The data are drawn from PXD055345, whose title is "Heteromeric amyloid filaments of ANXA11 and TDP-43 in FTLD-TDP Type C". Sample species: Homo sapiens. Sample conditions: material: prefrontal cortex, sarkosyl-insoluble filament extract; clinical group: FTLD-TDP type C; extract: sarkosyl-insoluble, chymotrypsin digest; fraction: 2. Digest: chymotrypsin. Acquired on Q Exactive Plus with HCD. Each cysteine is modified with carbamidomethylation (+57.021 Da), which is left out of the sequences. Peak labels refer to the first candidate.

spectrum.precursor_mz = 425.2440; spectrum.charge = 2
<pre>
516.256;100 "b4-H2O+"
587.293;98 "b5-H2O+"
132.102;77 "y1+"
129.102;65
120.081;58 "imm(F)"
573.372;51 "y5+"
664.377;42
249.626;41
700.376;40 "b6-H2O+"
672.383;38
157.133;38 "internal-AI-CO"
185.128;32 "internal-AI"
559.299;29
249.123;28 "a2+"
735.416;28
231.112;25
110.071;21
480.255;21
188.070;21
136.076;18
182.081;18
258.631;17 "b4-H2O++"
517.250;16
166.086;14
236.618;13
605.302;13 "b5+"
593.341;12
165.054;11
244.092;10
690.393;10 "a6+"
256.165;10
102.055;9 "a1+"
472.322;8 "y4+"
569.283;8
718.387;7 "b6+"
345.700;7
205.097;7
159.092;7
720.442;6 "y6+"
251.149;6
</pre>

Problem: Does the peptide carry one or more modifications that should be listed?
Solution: No, there is none to report.

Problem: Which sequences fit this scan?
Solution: EFTRAIL 0.99